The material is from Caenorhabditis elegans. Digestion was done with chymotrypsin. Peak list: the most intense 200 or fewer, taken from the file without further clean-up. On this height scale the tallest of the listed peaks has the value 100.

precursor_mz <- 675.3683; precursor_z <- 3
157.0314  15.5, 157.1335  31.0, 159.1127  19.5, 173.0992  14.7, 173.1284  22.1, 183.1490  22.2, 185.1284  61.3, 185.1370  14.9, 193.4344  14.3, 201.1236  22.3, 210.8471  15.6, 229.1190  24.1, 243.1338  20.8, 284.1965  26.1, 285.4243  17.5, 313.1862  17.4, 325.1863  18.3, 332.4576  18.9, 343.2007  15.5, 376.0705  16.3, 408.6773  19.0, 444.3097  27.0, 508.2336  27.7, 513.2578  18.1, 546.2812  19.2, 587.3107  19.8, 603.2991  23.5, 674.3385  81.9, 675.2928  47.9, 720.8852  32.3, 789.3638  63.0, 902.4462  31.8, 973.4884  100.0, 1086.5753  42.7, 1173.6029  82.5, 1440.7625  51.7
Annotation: a2 (157.1335); IS-CO internal (173.1284); b2 (185.1284); IS internal (201.1236); ID internal (229.1190); b3 (284.1965); AVAT internal (343.2007); y4 (546.2812); y11++ (587.3107); y5 (603.2991); y14++ (720.8852); y7 (789.3638); y8 (902.4462); y9 (973.4884); y10 (1086.5753); y11 (1173.6029); y14 (1440.7625)
Candidate: IAVATQGPISIAIDAGHRSF
ID confidence: confident
Formula: C90H146N26O27
Mass error: -1.0 ppm
Bonds covered: 10 of 19
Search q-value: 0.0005
Organism: Caenorhabditis elegans
Cleavage: one end was not made by the enzyme
Order not fixed by the main ion series: I1-A2, A4-Q6, G7-I9, D14-A15, H17-F20